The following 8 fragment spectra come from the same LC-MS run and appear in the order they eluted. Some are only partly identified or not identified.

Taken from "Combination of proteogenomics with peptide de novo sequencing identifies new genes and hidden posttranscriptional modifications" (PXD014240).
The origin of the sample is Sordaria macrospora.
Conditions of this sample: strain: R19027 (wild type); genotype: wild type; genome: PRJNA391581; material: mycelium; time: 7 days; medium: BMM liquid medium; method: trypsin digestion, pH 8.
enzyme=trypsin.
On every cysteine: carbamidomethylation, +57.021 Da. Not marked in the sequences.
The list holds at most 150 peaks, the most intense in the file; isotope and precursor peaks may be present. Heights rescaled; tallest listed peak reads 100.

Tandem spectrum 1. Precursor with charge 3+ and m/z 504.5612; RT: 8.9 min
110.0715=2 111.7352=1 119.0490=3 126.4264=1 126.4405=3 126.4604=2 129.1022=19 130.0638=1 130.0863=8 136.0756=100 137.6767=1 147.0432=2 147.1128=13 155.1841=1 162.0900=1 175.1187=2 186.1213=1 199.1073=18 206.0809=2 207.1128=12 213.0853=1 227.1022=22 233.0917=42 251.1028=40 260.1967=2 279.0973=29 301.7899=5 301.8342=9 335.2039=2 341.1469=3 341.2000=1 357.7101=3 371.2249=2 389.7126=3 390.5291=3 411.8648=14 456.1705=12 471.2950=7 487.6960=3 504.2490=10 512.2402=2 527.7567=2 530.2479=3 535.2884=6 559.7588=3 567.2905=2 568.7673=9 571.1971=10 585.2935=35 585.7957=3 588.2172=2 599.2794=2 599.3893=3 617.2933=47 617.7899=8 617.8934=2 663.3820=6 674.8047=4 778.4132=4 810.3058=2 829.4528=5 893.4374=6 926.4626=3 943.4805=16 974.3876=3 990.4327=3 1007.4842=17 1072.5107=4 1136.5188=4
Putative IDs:
  YDPENDDKM[+15.9949]QIK (near certain)
Calculated monoisotopic mass: 1510.6610 Da; Intensity explained: 77%; Measured neutral mass: 1510.662 Da; Order not fixed by the main ion series: M9-Q10
Identified fragments: 147.1128 y1 +K, 260.1967 y2 +I, 535.2884 y4 +M[+15.9949]Q, 663.3820 y5 +K, 778.4132 y6 +D, 389.7126 y6^2, 893.4374 y7 +D, 1007.4842 y8 +N, 1136.5188 y9 +E, 568.7673 y9^2, 617.2933 y10^2 +P, 411.8648 y10^3, 674.8047 y11^2 +D, 279.0973 b2 +YD, 129.1022 y1-18, 130.0863 y1-17, 371.2249 y3-17, 186.1213 y3-17^2, 471.2950 y4-64, 599.3893 y5-64, 357.7101 y6-64^2, 943.4805 y8-64, 559.7588 y9-18^2, 585.2935 y10-64^2, 251.1028 a2, 199.1073 internal PE-28, 213.0853 internal DP, 227.1022 internal PE, 341.1469 internal PEN, 456.1705 internal DPEN, 571.1971 internal PENDD, 136.0756 imm Y, 585.7957 y10-64^2 isotope, 617.7899 y10^2 isotope

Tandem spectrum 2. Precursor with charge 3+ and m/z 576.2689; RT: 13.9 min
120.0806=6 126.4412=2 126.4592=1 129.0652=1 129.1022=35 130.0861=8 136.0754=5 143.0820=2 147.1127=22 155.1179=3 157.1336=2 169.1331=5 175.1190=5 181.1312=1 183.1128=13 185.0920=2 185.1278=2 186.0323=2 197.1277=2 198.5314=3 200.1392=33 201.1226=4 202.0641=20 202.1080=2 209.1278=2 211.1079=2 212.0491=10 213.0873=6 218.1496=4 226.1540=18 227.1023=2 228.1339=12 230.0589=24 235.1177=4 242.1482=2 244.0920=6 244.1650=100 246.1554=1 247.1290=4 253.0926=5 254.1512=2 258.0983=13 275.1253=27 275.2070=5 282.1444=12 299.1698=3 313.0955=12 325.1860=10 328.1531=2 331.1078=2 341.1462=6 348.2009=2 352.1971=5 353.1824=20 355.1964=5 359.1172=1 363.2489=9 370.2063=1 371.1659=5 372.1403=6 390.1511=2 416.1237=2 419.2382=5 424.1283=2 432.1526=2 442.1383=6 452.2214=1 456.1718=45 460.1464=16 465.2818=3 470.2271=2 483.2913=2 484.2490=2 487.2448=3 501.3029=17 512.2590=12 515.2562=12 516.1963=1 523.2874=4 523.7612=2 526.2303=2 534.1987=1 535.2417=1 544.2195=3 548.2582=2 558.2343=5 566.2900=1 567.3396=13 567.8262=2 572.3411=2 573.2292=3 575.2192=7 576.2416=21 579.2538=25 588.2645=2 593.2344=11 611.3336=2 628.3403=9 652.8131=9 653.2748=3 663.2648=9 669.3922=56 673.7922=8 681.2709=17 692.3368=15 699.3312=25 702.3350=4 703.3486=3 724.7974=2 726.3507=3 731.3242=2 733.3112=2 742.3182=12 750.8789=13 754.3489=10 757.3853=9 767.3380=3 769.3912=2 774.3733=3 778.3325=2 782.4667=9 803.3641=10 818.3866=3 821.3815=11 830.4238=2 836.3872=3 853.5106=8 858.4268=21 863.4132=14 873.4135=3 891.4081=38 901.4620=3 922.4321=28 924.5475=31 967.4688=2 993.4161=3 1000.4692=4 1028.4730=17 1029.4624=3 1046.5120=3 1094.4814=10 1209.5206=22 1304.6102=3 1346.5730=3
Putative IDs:
  HHDGSFPIHPDQDPK (near certain)
Calculated monoisotopic mass: 1725.7859 Da; Intensity explained: 37%; Measured neutral mass: 1725.785 Da; Order not fixed by the main ion series: G4-S5, P10-D11, Q12-D13
Identified fragments: 147.1127 y1 +K, 244.1650 y2 +P, 487.2448 y4 +QD, 699.3312 y6 +PD, 836.3872 y7 +H, 1046.5120 y9 +PI, 523.7612 y9^2, 275.1253 b2 +HH, 390.1511 b3 +D, 534.1987 b5 +GS, 681.2709 b6 +F, 341.1462 b6^2, 778.3325 b7 +P, 891.4081 b8 +I, 1028.4730 b9 +H, 742.3182 b13^2, 129.1022 y1-18, 130.0861 y1-17, 226.1540 y2-18, 470.2271 y4-17, 818.3866 y7-18, 515.2562 y9-17^2, 372.1403 b3-18, 516.1963 b5-18, 663.2648 b6-18, 733.3112 b13-18^2, 247.1290 a2, 653.2748 a6, 863.4132 a8, 1000.4692 a9, 348.2009 internal PIH, 359.1172 internal DQD, 456.1718 internal PDQD, 120.0806 imm F

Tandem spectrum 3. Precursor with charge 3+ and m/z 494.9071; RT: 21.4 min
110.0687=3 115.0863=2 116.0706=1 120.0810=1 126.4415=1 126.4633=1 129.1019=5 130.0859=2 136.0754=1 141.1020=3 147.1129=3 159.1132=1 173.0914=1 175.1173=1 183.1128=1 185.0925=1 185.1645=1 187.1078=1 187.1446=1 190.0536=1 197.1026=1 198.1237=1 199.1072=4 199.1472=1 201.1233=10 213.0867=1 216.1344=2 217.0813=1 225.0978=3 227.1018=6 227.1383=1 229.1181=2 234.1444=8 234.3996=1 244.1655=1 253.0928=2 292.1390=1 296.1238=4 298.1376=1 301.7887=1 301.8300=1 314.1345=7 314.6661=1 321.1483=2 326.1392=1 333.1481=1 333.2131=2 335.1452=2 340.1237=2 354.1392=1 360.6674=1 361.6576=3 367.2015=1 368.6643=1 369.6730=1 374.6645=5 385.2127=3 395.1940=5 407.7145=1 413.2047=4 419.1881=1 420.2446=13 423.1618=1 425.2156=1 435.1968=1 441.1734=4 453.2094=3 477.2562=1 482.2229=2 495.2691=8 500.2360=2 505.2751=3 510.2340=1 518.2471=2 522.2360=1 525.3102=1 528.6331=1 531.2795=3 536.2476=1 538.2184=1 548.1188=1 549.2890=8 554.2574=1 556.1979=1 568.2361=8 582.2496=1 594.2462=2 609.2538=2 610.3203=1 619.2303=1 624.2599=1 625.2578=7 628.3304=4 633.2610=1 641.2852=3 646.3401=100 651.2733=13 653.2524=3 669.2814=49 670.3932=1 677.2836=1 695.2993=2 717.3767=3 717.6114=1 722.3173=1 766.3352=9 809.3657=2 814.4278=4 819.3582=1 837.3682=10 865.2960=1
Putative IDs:
  DLSHDTPAPESVSK (near certain)
Calculated monoisotopic mass: 1481.6998 Da; Intensity explained: 81%; Measured neutral mass: 1481.699 Da; Order not fixed by the main ion series: D1-L2, S3-H4
Identified fragments: 147.1129 y1 +K, 234.1444 y2 +S, 333.2131 y3 +V, 420.2446 y4 +S, 549.2890 y5 +E, 646.3401 y6 +P, 717.3767 y7 +A, 814.4278 y8 +P, 407.7145 y8^2, 229.1181 b2 +DL, 453.2094 b4 +SH, 568.2361 b5 +D, 669.2814 b6 +T, 335.1452 b6^2, 766.3352 b7 +P, 837.3682 b8 +A, 419.1881 b8^2, 129.1019 y1-18, 130.0859 y1-17, 216.1344 y2-18, 531.2795 y5-18, 628.3304 y6-18, 314.6661 y6-18^2, 298.1376 b3-18, 435.1968 b4-18, 651.2733 b6-18, 326.1392 b6-18^2, 374.6645 b7-18^2, 819.3582 b8-18, 201.1233 a2, 425.2156 a4, 641.2852 a6, 159.1132 internal SV-28, 187.1078 internal SV, 197.1026 internal SH-28, 199.1072 internal TP, 217.0813 internal DT, 225.0978 internal SH, 227.1018 internal PE, 253.0928 internal HD, 296.1238 internal DTP-18, 314.1345 internal DTP, 340.1237 internal SHD, 354.1392 internal HDT, 395.1940 internal PAPE, 413.2047 internal PESV, 441.1734 internal SHDT, 482.2229 internal PAPES, 500.2360 internal PESVS

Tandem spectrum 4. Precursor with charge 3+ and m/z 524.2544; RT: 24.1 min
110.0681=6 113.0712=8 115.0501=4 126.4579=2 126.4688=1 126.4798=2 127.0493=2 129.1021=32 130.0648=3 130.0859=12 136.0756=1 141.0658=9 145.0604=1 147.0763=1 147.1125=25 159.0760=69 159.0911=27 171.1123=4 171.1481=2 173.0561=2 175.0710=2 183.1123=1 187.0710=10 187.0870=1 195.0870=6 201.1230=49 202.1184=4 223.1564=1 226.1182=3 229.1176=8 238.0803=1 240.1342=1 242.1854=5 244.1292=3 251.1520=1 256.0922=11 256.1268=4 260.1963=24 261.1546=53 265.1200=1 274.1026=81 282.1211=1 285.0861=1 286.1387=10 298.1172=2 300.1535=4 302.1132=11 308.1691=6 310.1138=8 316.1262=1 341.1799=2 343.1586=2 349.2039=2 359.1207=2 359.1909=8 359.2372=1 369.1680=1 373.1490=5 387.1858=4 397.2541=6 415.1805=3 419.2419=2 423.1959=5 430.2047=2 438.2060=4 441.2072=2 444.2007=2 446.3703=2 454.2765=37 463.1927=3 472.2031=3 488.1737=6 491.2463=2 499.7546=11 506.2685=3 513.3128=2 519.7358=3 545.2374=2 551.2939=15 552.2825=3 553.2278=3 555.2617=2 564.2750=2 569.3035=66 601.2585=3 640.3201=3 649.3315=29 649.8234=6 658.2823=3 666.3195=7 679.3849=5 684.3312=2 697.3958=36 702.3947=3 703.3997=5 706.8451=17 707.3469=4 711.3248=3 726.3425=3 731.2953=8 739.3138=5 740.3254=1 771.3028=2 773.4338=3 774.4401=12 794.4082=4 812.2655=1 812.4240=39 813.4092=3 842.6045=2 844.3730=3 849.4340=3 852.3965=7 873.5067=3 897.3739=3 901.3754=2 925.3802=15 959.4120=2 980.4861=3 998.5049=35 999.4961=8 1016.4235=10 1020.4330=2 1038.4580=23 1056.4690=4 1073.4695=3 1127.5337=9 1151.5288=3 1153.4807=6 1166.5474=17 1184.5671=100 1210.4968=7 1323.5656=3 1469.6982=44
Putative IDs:
  ASDLGVNDNVYFTR (likely)
Measured neutral mass: 1569.741 Da
Identified fragments: 1127.5337 y9, 564.2750 y9^2, 1184.5671 y10 +G, 649.3315 y11^2 +L, 706.8451 y12^2 +D, 159.0760 b2 +AS, 274.1026 b3 +D, 387.1858 b4 +L, 1166.5474 y10-18, 640.3201 y11-18^2, 141.0658 b2-18, 256.0922 b3-18, 359.1909 a4, 286.1387 internal DLG, 136.0756 imm Y, 707.3469 y12^2 isotope

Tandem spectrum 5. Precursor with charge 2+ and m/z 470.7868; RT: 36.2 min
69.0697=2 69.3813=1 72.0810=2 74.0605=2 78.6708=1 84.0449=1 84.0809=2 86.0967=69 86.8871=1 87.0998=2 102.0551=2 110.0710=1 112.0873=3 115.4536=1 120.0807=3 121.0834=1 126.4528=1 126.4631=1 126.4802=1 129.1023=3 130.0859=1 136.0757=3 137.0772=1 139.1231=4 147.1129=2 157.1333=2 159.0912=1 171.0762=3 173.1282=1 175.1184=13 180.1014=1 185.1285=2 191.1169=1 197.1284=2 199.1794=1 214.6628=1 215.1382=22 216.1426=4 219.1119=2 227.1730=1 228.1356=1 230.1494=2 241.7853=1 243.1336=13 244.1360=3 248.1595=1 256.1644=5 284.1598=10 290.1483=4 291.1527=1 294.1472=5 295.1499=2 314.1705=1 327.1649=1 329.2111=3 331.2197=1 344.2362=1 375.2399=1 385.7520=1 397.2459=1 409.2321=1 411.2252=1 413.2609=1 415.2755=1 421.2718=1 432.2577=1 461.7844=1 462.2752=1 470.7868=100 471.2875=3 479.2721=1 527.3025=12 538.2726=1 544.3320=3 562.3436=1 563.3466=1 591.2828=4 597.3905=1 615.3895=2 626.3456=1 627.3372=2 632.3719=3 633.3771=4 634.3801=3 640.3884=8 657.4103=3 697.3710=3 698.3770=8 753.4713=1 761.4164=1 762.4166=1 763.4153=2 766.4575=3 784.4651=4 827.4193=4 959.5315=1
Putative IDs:
  [+42.0106]-GALINVRR (near certain)
Calculated monoisotopic mass: 939.5614 Da; Intensity explained: 64%; Measured neutral mass: 939.559 Da; Order not fixed by the main ion series: N5-V6
Identified fragments: 175.1184 y1 +R, 331.2197 y2 +R, 544.3320 y4 +NV, 657.4103 y5 +I, 329.2111 y5^2, 385.7520 y6^2 +L, 421.2718 y7^2 +A, 171.0762 b2 +[+42.0106]-GA, 284.1598 b3 +L, 397.2459 b4 +I, 766.4575 b7 +NVR, 413.2609 y3-17, 527.3025 y4-17, 640.3884 y5-17, 753.4713 y6-17, 256.1644 a3, 461.7844 precursor-18^2, 462.2752 precursor-17^2, 470.7868 precursor^2, 157.1333 internal AL-28, 185.1285 internal AL, 199.1794 internal LI-28, 227.1730 internal LI, 228.1356 internal IN, 72.0810 imm V, 86.0967 imm L/I, 112.0873 imm R-17, 87.0998 imm L/I isotope, 471.2875 precursor^2 isotope

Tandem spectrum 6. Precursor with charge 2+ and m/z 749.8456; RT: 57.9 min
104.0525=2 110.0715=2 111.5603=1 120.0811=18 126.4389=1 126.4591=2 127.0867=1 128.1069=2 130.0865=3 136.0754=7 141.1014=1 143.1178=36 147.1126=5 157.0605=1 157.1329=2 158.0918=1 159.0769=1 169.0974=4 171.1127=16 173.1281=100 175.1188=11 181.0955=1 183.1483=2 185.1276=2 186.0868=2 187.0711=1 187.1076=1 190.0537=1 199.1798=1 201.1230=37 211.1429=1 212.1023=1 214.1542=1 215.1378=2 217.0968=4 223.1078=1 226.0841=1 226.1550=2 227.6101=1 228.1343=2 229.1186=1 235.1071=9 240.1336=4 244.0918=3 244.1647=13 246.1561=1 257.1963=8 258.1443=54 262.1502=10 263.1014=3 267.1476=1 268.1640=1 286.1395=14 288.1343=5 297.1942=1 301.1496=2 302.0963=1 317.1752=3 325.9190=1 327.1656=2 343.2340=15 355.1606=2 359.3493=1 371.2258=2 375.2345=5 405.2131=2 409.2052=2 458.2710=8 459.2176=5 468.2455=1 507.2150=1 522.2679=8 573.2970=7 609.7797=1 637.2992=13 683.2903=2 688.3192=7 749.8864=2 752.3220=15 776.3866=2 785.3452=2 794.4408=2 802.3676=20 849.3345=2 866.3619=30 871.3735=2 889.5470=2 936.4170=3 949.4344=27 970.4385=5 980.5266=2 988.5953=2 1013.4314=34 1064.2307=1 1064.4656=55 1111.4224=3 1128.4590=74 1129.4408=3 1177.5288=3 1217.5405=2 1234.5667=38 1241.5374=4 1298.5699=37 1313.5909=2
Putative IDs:
  SIGIDFNDDM[+15.9949]LSR (near certain)
Calculated monoisotopic mass: 1497.6770 Da; Intensity explained: 83%; Measured neutral mass: 1497.677 Da; Order not fixed by the main ion series: S1-I2
Identified fragments: 175.1188 y1 +R, 262.1502 y2 +S, 375.2345 y3 +L, 522.2679 y4 +M[+15.9949], 637.2992 y5 +D, 752.3220 y6 +D, 866.3619 y7 +N, 1013.4314 y8 +F, 507.2150 y8^2, 1128.4590 y9 +D, 1241.5374 y10 +I, 1298.5699 y11 +G, 201.1230 b2 +SI, 258.1443 b3 +G, 371.2258 b4 +I, 158.0918 y1-17, 458.2710 y4-64, 573.2970 y5-64, 688.3192 y6-64, 802.3676 y7-64, 849.3345 y7-17, 949.4344 y8-64, 1064.4656 y9-64, 1111.4224 y9-17, 1234.5667 y11-64, 240.1336 b3-18, 468.2455 b5-18, 173.1281 a2, 343.2340 a4, 143.1178 internal IG-28, 171.1127 internal IG, 229.1186 internal ID, 235.1071 internal DF-28, 263.1014 internal DF, 286.1395 internal GID, 104.0525 imm M, 120.0811 imm F

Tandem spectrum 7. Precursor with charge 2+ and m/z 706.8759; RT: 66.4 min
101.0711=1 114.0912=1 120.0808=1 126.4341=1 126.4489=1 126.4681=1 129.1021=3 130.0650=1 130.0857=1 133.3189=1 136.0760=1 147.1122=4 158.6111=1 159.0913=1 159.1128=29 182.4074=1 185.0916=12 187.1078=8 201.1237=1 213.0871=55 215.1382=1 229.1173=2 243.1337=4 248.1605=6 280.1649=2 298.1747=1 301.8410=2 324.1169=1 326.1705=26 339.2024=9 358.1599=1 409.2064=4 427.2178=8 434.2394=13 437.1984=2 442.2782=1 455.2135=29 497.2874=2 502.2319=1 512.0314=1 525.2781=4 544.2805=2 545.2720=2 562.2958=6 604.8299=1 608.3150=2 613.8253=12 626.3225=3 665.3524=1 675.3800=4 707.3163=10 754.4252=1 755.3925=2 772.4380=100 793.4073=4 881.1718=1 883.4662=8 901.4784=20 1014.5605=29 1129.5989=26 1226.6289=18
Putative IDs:
  SVPDLEPLQWTK (near certain)
Calculated monoisotopic mass: 1411.7347 Da; Intensity explained: 89%; Measured neutral mass: 1411.737 Da; Order not fixed by the main ion series: S1-V2
Identified fragments: 147.1122 y1 +K, 248.1605 y2 +T, 434.2394 y3 +W, 562.2958 y4 +Q, 675.3800 y5 +L, 772.4380 y6 +P, 901.4784 y7 +E, 1014.5605 y8 +L, 1129.5989 y9 +D, 1226.6289 y10 +P, 613.8253 y10^2, 187.1078 b2 +SV, 129.1021 y1-18, 130.0857 y1-17, 544.2805 y4-18, 545.2720 y4-17, 754.4252 y6-18, 883.4662 y7-18, 159.1128 a2, 185.0916 internal PD-28, 201.1237 internal DL-28, 213.0871 internal PD, 215.1382 internal LE-28, 229.1173 internal DL, 243.1337 internal LE, 326.1705 internal PDL, 339.2024 internal PLQ, 358.1599 internal DLE, 455.2135 internal PDLE, 525.2781 internal PLQW, 665.3524 internal PDLEPL, 101.0711 imm Q, 159.0913 imm W

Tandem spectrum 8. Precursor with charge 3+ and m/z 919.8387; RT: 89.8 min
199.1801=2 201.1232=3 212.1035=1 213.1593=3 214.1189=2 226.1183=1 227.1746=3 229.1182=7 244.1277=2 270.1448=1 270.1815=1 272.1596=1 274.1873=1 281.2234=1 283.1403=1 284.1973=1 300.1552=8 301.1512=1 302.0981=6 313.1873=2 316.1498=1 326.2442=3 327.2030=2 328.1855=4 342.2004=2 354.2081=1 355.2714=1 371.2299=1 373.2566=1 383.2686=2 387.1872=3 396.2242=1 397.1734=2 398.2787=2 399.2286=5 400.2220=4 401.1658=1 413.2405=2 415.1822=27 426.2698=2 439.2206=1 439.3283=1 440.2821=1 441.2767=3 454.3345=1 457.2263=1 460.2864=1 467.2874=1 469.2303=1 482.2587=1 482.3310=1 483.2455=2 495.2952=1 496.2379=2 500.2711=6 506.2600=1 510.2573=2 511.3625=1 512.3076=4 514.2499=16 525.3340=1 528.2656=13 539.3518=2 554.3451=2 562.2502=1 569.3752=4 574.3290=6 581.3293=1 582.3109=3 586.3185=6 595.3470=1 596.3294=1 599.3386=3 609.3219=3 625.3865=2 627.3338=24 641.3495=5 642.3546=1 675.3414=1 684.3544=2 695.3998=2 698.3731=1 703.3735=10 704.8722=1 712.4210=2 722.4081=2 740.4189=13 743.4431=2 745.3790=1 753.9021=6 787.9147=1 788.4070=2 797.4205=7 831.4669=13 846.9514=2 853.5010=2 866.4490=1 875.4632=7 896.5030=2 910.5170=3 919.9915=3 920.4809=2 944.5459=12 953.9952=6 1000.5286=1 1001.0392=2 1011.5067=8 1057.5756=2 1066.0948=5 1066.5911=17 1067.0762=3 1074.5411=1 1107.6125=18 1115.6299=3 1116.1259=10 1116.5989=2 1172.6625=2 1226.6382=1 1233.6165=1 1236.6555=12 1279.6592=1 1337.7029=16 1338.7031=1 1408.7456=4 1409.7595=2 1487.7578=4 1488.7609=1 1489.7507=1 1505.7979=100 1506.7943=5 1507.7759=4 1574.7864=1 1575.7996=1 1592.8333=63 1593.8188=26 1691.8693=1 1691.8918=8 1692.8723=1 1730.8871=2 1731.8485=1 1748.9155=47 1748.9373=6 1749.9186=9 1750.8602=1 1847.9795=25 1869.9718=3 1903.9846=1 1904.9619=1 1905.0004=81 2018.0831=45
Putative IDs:
  LDADIVILGVGVSPATEYLKENSVVR (near certain)
Calculated monoisotopic mass: 2756.4960 Da; Intensity explained: 74%; Measured neutral mass: 2756.494 Da; Order not fixed by the main ion series: L1-D2, V25-R26
Identified fragments: 274.1873 y2 +VR, 373.2566 y3 +V, 460.2864 y4 +S, 574.3290 y5 +N, 703.3735 y6 +E, 831.4669 y7 +K, 944.5459 y8 +L, 1107.6125 y9 +Y, 1236.6555 y10 +E, 1337.7029 y11 +T, 1408.7456 y12 +A, 704.8722 y12^2, 1505.7979 y13 +P, 1592.8333 y14 +S, 1691.8918 y15 +V, 1748.9155 y16 +G, 1847.9795 y17 +V, 1905.0004 y18 +G, 2018.0831 y19 +L, 1066.0948 y20^2 +I, 1115.6299 y21^2 +V, 229.1182 b2 +LD, 300.1552 b3 +A, 415.1822 b4 +D, 528.2656 b5 +I, 627.3338 b6 +V, 740.4189 b7 +I, 853.5010 b8 +L, 910.5170 b9 +G, 787.9147 y14-18^2, 788.4070 y14-17^2, 866.4490 y16-17^2, 1001.0392 y19-17^2, 1057.5756 y20-17^2, 397.1734 b4-18, 510.2573 b5-18, 609.3219 b6-18, 722.4081 b7-18, 201.1232 a2, 272.1596 a3, 387.1872 a4, 500.2711 a5, 599.3386 a6, 712.4210 a7, 199.1801 internal IL-28, 213.1593 internal IV, 214.1189 internal GVG, 226.1183 internal GVS-18, 227.1746 internal IL, 244.1277 internal GVS, 270.1448 internal PAT, 270.1815 internal LGV, 283.1403 internal NSV-18, 284.1973 internal ILG, 301.1512 internal NSV, 302.0981 internal DAD, 313.1873 internal GVGV, 326.2442 internal IVI, 327.2030 internal LGVG, 328.1855 internal DIV, 371.2299 internal LKE, 439.3283 internal IVIL, 562.2502 internal PATEY, 1338.7031 y11 isotope, 1409.7595 y12 isotope, 1506.7943 y13 isotope, 1749.9186 y16 isotope